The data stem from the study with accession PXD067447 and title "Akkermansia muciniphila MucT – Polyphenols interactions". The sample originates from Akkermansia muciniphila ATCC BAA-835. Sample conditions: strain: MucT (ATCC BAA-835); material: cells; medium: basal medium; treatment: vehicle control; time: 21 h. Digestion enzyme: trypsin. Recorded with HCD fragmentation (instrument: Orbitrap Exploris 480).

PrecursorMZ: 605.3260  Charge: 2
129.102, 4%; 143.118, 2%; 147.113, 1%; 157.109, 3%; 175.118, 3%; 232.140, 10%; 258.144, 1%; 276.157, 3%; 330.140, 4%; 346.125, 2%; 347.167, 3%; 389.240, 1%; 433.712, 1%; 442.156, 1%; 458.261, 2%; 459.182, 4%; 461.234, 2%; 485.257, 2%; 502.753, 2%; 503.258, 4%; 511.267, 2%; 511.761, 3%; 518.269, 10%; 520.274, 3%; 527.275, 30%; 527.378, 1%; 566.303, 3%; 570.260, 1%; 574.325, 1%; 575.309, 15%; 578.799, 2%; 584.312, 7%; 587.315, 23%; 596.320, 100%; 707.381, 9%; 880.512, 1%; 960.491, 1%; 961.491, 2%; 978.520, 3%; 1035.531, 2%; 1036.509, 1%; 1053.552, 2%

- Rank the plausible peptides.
  GLPPRADRDGR
Estimated probability: 99%

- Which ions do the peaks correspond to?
  - a_2, 143.118
- y_1-H2O, 157.109
- y_1, 175.118
- y_2, 232.140
- y_3-NH3, 330.140
- y_3, 347.167
- y_4-H2O, 485.257
- y_9-H2O(2+), 511.267
- y_9-NH3(2+), 511.761
- b_10(2+), 518.269
- y_9(2+), 520.274
- precursor-H2O(2+), 596.320
- b_7, 707.381
- b_9-H2O, 960.491
- b_9-NH3, 961.491
- b_9, 978.520
- b_10, 1035.531

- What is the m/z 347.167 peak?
  Peak at m/z 347.167, assigned y_3: the last 3 residues (DGR), charge 1+.

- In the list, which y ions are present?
  y1, y2, y3 and y9.

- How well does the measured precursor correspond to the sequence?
  The error is 0.0 ppm, given a calculated m/z of 605.3260.

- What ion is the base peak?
  The identity of the m/z 596.320 peak is precursor-H2O(2+): the whole peptide after loss of water.